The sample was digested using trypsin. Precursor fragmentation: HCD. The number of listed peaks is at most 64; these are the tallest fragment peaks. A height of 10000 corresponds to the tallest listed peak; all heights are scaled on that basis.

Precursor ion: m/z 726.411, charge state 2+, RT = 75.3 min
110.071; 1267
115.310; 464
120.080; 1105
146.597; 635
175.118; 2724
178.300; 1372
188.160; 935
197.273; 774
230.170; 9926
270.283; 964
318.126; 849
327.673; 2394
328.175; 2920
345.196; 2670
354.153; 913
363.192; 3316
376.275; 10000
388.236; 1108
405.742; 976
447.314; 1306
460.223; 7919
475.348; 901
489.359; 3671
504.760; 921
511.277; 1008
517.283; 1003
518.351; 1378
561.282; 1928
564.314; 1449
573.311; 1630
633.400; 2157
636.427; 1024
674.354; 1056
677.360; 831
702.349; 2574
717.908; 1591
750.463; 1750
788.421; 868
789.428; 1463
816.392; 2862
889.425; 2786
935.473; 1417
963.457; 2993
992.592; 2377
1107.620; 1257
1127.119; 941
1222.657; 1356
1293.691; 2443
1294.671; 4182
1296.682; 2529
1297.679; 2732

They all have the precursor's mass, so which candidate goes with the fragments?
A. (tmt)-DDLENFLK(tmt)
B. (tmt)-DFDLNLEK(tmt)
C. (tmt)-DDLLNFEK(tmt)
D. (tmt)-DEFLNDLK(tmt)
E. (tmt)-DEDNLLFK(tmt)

(tmt)-DDLENFLK(tmt), option A. The matched b and y ions number 12 for A, 3 for B, 6 for C, 5 for D and 5 for E.

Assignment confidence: 99%
Peak annotations:
y1+	376.28
intact tag	230.17
b2+	460.22
y2+	489.36
b6+	963.46
b5+	816.39
b1+	345.20
b4+	702.35
y6+	992.59
y4+	750.46
b3+	573.31
y7+	1107.62
imm F	120.08
a4+	674.35
y3+	636.43